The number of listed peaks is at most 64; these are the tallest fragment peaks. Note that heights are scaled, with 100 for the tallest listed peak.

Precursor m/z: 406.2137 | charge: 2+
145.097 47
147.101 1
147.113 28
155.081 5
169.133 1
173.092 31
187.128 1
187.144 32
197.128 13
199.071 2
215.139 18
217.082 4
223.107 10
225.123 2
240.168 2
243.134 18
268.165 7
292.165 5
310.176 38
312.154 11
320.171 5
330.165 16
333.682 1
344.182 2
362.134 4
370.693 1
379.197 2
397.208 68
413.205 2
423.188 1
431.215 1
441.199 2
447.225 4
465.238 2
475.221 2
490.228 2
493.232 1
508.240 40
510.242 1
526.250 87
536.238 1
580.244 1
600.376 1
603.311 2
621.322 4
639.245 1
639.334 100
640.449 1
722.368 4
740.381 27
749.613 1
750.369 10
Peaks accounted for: 147.11 -> y_1 +K; 310.18 -> y_2 +Y; 397.21 -> y_3 +S; 526.25 -> y_4 +E; 639.33 -> y_5 +I; 320.17 -> y_5 2+; 740.38 -> y_6 +T; 370.69 -> y_6 2+; 173.09 -> b_2 +AT; 292.17 -> y_2-H2O; 379.20 -> y_3-H2O; 508.24 -> y_4-H2O; 621.32 -> y_5-H2O; 722.37 -> y_6-H2O; 155.08 -> b_2-H2O; 268.17 -> b_3-H2O; 145.10 -> a_2; 187.14 -> int. TI-CO; 197.13 -> int. TI-H2O; 199.07 -> int. ES-H2O; 215.14 -> int. TI; 217.08 -> int. ES; 225.12 -> int. IE-H2O; 243.13 -> int. IE; 312.15 -> int. IES-H2O; 330.17 -> int. IES; 344.18 -> int. TIE; 431.22 -> int. TIES; 493.23 -> int. IESY
Interpretation: ATIESYK
Est. probability: 99%
Modified residues: none
Precursor mass error: +0.6 ppm
Explained intensity: 92%
Bond coverage: 6 of 6
Protein: Small ribosomal subunit protein bS6 (rpsF, Q6MRP3)
Residues: 34-40
Protein's organism: Bdellovibrio bacteriovorus
Residues the ladder does not order: none

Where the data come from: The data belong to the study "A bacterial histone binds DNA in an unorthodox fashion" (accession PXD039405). Sample conditions: organism: Bdellovibrio bacteriovorus; material: cells; extract: whole cell extract; method: Q Exactive, HCD, 120 min gradient. The digesting enzyme was trypsin. Tandem mass spectra were obtained by HCD.